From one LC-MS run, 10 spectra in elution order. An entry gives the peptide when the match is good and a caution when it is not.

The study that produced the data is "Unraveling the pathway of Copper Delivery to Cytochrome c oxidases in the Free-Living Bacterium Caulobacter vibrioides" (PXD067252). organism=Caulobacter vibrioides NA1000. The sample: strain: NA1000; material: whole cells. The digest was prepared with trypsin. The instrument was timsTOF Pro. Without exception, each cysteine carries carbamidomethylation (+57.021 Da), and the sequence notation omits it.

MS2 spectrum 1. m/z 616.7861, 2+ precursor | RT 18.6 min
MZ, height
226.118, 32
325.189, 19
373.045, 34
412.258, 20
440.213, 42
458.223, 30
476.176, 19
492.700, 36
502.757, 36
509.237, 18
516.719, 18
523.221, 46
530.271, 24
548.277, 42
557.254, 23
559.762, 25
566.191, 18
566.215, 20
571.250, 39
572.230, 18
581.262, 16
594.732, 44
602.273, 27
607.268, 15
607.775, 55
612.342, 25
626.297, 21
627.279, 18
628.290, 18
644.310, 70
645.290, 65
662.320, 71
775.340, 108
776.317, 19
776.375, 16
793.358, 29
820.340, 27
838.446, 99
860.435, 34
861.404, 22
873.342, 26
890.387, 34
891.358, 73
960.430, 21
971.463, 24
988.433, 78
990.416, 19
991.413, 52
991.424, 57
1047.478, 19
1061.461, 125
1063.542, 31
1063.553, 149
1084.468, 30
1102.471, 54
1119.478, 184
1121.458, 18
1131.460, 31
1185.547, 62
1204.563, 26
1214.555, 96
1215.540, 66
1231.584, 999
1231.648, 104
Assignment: LGATDMNGTT[-18.0106]NR
Reliability: 0.25
Other candidates: LGATDMNGT[-18.0106]TNR (prob. 0.25); LGATD[-18.0106]MNGTTNR (prob. 0.20); LGAT[-18.0106]DMNGTTNR (prob. 0.15)
These differ only in where the modification sits.
Observed mass: 1231.558 Da
Ions assigned (top candidate):
530.271  y(5)
644.310  y(6)
775.340  y(7)
890.387  y(8)
991.424  y(9)
1119.478  y(11)
458.223  b(5)
626.297  y(6)-H2O
627.279  y(6)-NH3
873.342  y(8)-NH3
523.221  y(10)-NH3²⁺
1102.471  y(11)-NH3
325.189  b(4)-H2O
440.213  b(5)-H2O
571.250  b(6)-H2O
607.775  p-H2O²⁺

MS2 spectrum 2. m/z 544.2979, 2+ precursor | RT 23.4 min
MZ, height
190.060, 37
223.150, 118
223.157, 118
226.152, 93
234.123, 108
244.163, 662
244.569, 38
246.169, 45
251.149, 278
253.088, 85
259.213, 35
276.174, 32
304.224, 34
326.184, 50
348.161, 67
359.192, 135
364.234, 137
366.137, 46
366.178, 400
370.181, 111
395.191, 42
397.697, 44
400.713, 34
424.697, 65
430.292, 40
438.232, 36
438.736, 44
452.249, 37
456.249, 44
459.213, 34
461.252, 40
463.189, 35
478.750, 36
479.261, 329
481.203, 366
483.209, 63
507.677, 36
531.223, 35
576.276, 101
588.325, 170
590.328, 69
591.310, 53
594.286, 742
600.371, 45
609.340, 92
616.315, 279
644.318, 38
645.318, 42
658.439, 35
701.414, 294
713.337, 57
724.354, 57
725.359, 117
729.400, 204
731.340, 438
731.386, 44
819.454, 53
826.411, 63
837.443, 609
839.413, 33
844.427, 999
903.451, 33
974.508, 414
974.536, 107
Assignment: LHLDHLDPK
Reliability: 0.99
Explained intensity: 60%
Observed mass: 1086.581 Da
Cleavage: one end was not made by the enzyme
Ions assigned:
244.163  y(2)
359.192  y(3)
609.340  y(5)
724.354  y(6)
837.443  y(7)
974.508  y(8)
251.149  b(2)
364.234  b(3)
479.261  b(4)
616.315  b(5)
729.400  b(6)
844.427  b(7)
226.152  y(2)-H2O
478.750  y(8)-H2O²⁺
461.252  b(4)-H2O
826.411  b(7)-H2O
223.157  a(2)
588.325  a(5)
366.178  HLD internal
481.203  DHLD internal

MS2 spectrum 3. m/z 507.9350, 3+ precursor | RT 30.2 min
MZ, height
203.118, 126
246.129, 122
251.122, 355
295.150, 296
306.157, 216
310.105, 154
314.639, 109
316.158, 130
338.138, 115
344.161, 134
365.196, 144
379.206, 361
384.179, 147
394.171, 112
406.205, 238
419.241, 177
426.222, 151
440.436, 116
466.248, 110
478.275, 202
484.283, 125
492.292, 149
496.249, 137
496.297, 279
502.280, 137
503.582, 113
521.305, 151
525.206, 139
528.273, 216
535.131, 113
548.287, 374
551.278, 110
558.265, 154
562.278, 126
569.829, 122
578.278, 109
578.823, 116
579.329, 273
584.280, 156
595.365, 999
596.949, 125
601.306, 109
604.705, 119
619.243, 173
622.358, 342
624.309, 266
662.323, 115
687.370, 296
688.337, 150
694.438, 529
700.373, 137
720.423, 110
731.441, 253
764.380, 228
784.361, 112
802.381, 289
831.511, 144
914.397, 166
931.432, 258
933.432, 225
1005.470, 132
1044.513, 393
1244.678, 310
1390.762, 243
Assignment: VHQILEGT[-18.0106]NEIMR
Reliability: 0.85
Explained intensity: 18%
Observed mass: 1520.783 Da
Ions assigned:
306.157  y(2)
419.241  y(3)
548.287  y(4)
662.323  y(5)
802.381  y(7)
931.432  y(8)
1044.513  y(9)
365.196  b(3)
478.275  b(4)
914.397  y(8)-NH3

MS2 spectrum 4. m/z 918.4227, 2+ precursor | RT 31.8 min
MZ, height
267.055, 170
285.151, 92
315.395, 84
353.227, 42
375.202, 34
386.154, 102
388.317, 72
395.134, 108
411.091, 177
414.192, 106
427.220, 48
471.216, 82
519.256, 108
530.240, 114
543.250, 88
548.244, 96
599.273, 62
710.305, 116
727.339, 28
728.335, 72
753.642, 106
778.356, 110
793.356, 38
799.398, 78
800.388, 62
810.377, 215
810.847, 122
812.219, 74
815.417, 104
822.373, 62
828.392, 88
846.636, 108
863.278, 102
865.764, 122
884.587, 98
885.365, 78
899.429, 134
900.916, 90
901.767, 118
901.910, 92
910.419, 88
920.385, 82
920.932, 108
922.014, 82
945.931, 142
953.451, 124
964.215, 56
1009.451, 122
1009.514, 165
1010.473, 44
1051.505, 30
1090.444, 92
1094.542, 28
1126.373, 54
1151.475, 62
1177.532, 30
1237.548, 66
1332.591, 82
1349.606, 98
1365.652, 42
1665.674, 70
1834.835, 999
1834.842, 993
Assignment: GLNEGQQ[+0.9840]VGYELEQDR
Reliability: 0.60
Observed mass: 1834.831 Da
Ions assigned:
1009.451  y(8)
1237.548  y(10)
1365.652  y(11)
285.151  b(3)
414.192  b(4)
471.216  b(5)
599.273  b(6)
728.335  b(7)
710.305  b(7)-H2O
810.377  b(8)-NH3

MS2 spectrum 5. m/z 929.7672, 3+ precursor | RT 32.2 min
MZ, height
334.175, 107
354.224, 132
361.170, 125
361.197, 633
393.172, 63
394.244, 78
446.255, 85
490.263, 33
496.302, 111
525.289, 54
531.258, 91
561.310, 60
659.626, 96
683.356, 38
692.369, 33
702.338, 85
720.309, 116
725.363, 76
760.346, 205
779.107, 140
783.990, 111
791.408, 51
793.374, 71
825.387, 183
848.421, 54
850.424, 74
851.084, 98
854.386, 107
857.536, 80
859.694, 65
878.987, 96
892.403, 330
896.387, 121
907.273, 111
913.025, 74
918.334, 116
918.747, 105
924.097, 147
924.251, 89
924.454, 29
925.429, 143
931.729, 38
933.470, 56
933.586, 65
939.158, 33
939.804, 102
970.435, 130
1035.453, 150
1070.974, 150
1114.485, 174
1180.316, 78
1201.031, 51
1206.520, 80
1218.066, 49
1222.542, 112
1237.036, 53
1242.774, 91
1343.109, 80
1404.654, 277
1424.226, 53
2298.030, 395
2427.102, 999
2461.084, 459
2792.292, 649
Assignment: LNVYASAEYEKN[+0.9840]DEVRDSQVDWR
Reliability: 0.85
Explained intensity: 42%
Observed mass: 2786.280 Da
Ions assigned:
361.197  y(2)
531.258  y(8)²⁺
1404.654  y(11)
760.346  y(12)²⁺
970.435  y(15)²⁺
2298.030  y(19)
2461.084  y(20)
490.263  b(4)
561.310  b(5)
848.421  b(8)
2427.102  b(21)
1222.542  y(20)-NH3²⁺
702.338  b(7)-NH3
924.097  p-NH3³⁺
334.175  VYA internal

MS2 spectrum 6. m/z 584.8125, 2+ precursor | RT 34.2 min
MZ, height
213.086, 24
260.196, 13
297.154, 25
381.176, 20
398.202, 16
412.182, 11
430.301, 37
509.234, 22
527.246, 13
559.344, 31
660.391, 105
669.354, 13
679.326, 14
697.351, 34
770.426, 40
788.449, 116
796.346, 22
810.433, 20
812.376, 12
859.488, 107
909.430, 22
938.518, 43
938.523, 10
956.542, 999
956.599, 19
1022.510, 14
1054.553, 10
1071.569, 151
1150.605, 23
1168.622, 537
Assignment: PDPAQTEGLLK
Reliability: 0.99
Explained intensity: 91%
Observed mass: 1167.610 Da
Cleavage: one end was not made by the enzyme
Ions assigned:
260.196  y(2)
430.301  y(4)
559.344  y(5)
660.391  y(6)
788.449  y(7)
859.488  y(8)
956.542  y(9)
1071.569  y(10)
213.086  b(2)
381.176  b(4)
509.234  b(5)
796.346  b(8)
909.430  b(9)
1022.510  b(10)
938.523  y(9)-H2O
1168.622  p
297.154  PAQ internal
398.202  PAQT internal
412.182  DPAQ internal
527.246  PAQTE internal

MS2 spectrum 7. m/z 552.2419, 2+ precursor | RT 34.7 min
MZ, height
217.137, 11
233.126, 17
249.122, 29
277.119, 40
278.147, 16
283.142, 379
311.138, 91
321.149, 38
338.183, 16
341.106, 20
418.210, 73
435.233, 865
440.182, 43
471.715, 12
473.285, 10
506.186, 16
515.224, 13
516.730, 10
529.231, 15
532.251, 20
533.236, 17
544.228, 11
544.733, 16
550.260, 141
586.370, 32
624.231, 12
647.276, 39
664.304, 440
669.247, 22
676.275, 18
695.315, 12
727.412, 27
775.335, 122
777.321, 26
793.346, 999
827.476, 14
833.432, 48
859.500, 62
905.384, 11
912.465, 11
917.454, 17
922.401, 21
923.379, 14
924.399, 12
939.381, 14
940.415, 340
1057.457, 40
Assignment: YFENDPYR
Reliability: 0.99
Explained intensity: 87%
Observed mass: 1102.469 Da
Cleavage: one end was not made by the enzyme
Ions assigned:
338.183  y(2)
435.233  y(3)
550.260  y(4)
664.304  y(5)
793.346  y(6)
940.415  y(7)
311.138  b(2)
440.182  b(3)
669.247  b(5)
418.210  y(3)-NH3
532.251  y(4)-H2O
533.236  y(4)-NH3
647.276  y(5)-NH3
775.335  y(6)-H2O
922.401  y(7)-H2O
923.379  y(7)-NH3
283.142  a(2)
249.122  FE-CO internal
277.119  FE internal
506.186  FEND internal

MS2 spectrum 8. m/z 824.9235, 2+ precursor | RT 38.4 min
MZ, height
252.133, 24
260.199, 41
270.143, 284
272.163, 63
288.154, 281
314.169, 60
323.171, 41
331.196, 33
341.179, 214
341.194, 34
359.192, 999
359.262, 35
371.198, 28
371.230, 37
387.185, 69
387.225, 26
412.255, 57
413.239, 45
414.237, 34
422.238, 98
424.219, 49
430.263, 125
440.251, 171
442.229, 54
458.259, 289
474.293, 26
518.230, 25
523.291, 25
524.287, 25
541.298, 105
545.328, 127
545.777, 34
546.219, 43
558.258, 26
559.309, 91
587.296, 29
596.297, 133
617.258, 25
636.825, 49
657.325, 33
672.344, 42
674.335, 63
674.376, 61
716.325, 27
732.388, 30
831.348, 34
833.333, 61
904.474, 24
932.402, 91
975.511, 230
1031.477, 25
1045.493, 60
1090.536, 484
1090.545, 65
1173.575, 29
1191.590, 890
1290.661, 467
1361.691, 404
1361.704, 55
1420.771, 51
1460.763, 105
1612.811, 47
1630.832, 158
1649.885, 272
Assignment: STVAVTDAT[-18.0106]FEADVLK
Reliability: 0.85
Explained intensity: 72%
Observed mass: 1647.832 Da
Ions assigned:
260.199  y(2)
359.262  y(3)
474.293  y(4)
545.328  y(5)
674.376  y(6)
904.474  y(8)
975.511  y(9)
1090.545  y(10)
545.777  y(10)²⁺
1191.590  y(11)
596.297  y(11)²⁺
1290.661  y(12)
1361.691  y(13)
1460.763  y(14)
288.154  b(3)
359.192  b(4)
458.259  b(5)
559.309  b(6)
674.335  b(7)
1173.575  y(11)-H2O
587.296  y(11)-H2O²⁺
636.825  y(12)-H2O²⁺
672.344  y(13)-H2O²⁺
270.143  b(3)-H2O
341.179  b(4)-H2O
440.251  b(5)-H2O
541.298  b(6)-H2O
331.196  a(4)
430.263  a(5)
371.230  TVAV internal
387.185  AVTD internal

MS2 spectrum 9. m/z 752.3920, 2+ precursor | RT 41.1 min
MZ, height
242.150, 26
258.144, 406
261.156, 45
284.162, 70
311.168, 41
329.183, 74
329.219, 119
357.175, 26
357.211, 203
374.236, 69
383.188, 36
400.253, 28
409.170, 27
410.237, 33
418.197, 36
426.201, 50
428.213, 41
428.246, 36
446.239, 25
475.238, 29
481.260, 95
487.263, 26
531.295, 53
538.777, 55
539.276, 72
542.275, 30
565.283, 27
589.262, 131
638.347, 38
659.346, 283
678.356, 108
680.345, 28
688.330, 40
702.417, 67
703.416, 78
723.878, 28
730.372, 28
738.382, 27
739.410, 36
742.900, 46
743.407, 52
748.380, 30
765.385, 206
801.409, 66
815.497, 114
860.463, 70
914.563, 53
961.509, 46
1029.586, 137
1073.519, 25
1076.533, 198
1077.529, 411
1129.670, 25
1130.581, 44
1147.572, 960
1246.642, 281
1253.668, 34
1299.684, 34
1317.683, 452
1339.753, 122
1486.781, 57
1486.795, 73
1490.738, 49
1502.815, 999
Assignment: SVAVADT[-18.0106]LSFLNER
Reliability: 0.60
Other candidates: SVAVADTLS[-18.0106]FLNER (prob. 0.10)
These differ only in where the modification sits.
Observed mass: 1502.769 Da
Ions assigned (top candidate):
418.197  y(3)
531.295  y(4)
678.356  y(5)
765.385  y(6)
961.509  y(8)
481.260  y(8)²⁺
1076.533  y(9)
538.777  y(9)²⁺
1147.572  y(10)
1246.642  y(11)
1317.683  y(12)
659.346  y(12)²⁺
258.144  b(3)
357.211  b(4)
428.246  b(5)
739.410  b(8)
860.463  y(7)-H2O
565.283  y(10)-H2O²⁺
1299.684  y(12)-H2O
410.237  b(5)-H2O
329.219  a(4)
400.253  a(5)
242.150  AVA internal
284.162  T[-18.0106]LS internal
357.175  LNE internal
539.276  y(9)²⁺+i

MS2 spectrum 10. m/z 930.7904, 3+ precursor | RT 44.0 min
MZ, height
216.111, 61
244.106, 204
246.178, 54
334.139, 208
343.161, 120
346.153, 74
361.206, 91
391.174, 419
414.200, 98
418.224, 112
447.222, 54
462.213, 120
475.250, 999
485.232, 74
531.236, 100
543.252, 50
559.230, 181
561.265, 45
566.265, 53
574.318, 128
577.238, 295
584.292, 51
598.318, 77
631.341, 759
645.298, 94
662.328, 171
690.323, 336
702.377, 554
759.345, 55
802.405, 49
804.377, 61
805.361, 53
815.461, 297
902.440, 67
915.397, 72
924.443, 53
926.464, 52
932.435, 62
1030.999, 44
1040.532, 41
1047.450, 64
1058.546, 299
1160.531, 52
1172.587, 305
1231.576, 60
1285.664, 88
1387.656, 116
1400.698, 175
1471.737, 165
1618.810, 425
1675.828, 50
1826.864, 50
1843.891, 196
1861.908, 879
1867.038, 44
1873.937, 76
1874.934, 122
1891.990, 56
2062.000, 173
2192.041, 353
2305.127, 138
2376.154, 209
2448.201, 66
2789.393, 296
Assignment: DNLAALMGEAGCAHGPIMLAHALEQAK as its M+1 isotope
Reliability: 0.85
Explained intensity: 22%
Observed mass: 2789.349 Da (M+1 peak)
Ions assigned:
475.250  y(4)
902.440  y(17)²⁺
1874.934  y(18)
1030.999  y(20)²⁺
2192.041  y(21)
2305.127  y(22)
2376.154  y(23)
343.161  b(3)
414.200  b(4)
485.232  b(5)
598.318  b(6)
924.443  p-H2O³⁺